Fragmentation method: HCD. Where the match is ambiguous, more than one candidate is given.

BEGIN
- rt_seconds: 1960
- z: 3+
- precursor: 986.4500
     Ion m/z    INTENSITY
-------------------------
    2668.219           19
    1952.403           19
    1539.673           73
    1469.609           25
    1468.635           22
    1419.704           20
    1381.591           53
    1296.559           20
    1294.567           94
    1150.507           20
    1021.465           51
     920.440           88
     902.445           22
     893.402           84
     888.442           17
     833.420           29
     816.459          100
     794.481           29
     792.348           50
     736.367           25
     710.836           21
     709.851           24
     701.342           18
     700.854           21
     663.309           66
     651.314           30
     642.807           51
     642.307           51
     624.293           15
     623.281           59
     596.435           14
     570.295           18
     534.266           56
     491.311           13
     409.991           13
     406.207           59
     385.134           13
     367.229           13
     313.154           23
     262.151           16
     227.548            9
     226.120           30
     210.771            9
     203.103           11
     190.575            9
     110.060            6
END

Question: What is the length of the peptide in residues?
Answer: The peptide is 29 residues long.

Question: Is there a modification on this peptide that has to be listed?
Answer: No, none.

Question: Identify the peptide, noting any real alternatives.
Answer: TTPDHAPLSPQSSVASSGSEQTEEQGSSR - confident

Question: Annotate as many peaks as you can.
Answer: 203.103: b2; 226.120: internal PQ; 262.151: y2; 313.154: internal SPQ; 406.207: y4; 534.266: y5; 570.295: internal PQSSVA; 623.281: b6; 651.314: b13-H2O++; 663.309: y6; 700.854: b14-H2O++; 701.342: b14-NH3++; 709.851: b14++; 736.367: b15-H2O++; 792.348: y7; 833.420: b8; 893.402: y8; 902.445: b9-H2O; 920.440: b9; 1021.465: y9; 1150.507: y10; 1294.567: y12; 1296.559: b26-NH3++; 1381.591: y13; 1468.635: y14; 1539.673: y15

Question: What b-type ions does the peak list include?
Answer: b2, b6, b8, b9 and b14.

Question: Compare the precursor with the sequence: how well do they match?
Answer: The error is 0.0 ppm, given a calculated m/z of 986.4500.

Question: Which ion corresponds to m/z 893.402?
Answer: m/z 893.402: y8, the last 8 residues (TEEQGSSR), charge 1+.